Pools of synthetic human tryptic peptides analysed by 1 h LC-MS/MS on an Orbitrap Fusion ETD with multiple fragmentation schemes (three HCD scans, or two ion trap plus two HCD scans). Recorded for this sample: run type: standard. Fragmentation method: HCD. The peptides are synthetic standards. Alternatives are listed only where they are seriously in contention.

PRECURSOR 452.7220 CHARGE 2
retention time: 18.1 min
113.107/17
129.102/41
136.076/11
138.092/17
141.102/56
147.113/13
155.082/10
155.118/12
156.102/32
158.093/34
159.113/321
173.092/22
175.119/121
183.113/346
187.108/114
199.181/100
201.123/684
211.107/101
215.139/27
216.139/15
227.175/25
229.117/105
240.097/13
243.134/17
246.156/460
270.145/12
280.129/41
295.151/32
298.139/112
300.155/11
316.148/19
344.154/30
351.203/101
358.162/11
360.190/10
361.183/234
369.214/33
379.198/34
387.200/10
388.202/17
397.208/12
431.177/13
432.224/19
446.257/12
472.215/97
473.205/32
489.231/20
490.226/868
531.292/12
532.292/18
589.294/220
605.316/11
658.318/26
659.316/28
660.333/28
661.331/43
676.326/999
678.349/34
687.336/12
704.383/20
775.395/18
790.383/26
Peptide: EVSVEDAR
Certainty: near certain, 99%
PTMs: none; Chemical formula: C36H61N11O16; Intensity explained: 78%; Cleavages seen: 7 of 7; Observed mass: 903.429 Da; Order taken from the database: none
Interpreted peaks:
| m/z | ion |
|---|---|
| 158.093 | y1-NH3 |
| 159.113 | internal-VS-CO |
| 175.119 | y1 |
| 187.108 | internal-VS |
| 201.123 | a2 |
| 211.107 | b2-H2O |
| 229.117 | b2 |
| 246.156 | y2 |
| 295.151 | y5²⁺ |
| 298.139 | b3-H2O |
| 316.148 | b3 |
| 344.154 | y3-NH3 |
| 361.183 | y3 |
| 379.198 | y7-H2O²⁺ |
| 388.202 | y7²⁺ |
| 397.208 | b4-H2O |
| 431.177 | internal-SVED |
| 472.215 | y4-H2O |
| 490.226 | y4 |
| 589.294 | y5 |
| 658.318 | y6-H2O |
| 676.326 | y6 |
| 775.395 | y7 |